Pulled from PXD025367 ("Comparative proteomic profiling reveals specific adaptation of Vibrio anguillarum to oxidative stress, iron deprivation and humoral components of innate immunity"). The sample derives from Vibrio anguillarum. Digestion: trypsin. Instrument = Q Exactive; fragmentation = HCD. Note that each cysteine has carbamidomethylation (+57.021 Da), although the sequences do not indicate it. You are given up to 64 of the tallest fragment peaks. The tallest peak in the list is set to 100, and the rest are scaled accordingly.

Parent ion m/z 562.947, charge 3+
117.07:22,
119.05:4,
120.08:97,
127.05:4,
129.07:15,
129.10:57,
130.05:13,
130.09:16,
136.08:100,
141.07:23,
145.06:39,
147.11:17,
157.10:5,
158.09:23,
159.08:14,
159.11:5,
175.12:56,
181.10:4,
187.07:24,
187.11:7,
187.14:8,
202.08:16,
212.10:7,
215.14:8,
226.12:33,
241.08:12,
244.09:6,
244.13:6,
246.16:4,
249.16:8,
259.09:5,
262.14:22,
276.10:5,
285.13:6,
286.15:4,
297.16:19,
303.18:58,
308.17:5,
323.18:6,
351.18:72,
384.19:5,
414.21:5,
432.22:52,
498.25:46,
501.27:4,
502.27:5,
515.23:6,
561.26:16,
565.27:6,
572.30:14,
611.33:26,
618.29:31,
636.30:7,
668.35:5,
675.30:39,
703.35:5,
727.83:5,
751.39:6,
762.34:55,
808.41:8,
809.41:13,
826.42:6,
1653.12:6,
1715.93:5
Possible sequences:
  [Carbamyl]-GIHFIGTGVSGGEEGAR (90%)
Bonds covered: 13 of 16
From protein: 6-phosphogluconate dehydrogenase, decarboxylating (gnd, A0AAW4ALD8)
Residues whose order the peaks leave open: G1-H3, T7-G8
Peak identities: internal SG-CO at 117.07, F immonium at 120.08, internal SG-H2O at 127.05, internal GA at 129.07, internal GV-CO at 129.10, internal GT-H2O at 141.07, internal SG at 145.06, internal GV at 157.10, y1-NH3 at 158.09, internal GT at 159.08, internal VS-CO at 159.11, y1 at 175.12, internal GE at 187.07, internal VS at 187.11, internal SGG at 202.08, internal GVS-H2O at 226.12, internal EE-H2O at 241.08, internal GGE at 244.09, internal GVS at 244.13, y2 at 246.16, internal EE at 259.09, internal HF at 285.13, y3-NH3 at 286.15, y3 at 303.18, a3 at 323.18, b3 at 351.18, y4-H2O at 414.21, y4 at 432.22, b4 at 498.25, y5 at 561.26, b5 at 611.33, y6 at 618.29, b6 at 668.35, y7 at 675.30, b7-H2O at 751.39, y8 at 762.34, b8-H2O at 808.41, b8 at 826.42